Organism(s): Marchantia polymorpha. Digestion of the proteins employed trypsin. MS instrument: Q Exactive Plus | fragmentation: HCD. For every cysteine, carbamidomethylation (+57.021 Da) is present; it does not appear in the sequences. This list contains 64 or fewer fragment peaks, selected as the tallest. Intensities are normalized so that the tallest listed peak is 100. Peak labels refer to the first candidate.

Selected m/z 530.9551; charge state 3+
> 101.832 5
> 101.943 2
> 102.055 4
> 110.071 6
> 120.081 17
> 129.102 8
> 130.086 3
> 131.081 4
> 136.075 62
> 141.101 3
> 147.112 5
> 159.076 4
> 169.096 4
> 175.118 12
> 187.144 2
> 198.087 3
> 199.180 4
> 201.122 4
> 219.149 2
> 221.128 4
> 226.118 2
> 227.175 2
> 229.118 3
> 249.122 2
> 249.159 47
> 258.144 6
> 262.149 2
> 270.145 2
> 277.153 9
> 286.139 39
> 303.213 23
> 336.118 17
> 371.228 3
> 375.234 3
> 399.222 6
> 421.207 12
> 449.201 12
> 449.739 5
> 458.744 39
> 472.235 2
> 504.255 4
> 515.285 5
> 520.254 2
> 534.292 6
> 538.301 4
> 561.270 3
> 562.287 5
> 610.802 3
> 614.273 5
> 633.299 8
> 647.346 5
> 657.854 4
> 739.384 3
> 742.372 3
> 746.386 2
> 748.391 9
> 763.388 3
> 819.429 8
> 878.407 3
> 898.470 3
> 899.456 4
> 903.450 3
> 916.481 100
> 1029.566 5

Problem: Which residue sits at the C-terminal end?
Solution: R = arginine.

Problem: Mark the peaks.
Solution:
175.12 → y1
303.21 → y2
647.35 → y5
748.39 → y6
819.43 → y7
916.48 → y8
458.74 → y8^2
1029.57 → y9
515.29 → y9^2
657.85 → y12^2
739.38 → y13^2
277.15 → b2
449.20 → b4
562.29 → b5
898.47 → y8-H2O
899.46 → y8-NH3
449.74 → y8-H2O^2
249.16 → a2
421.21 → a4
534.29 → a5
141.10 → PA-CO internal
169.10 → PA internal
199.18 → II-CO internal
201.12 → DI-CO internal
227.18 → II internal
229.12 → DI internal
270.15 → PAT internal
286.14 → GDI internal
336.12 → YGD internal
399.22 → GDII internal
614.27 → PATTQD internal
136.08 → Y immonium

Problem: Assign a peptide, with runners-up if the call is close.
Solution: IYGDIIPATTQDKR
Match probability: 99%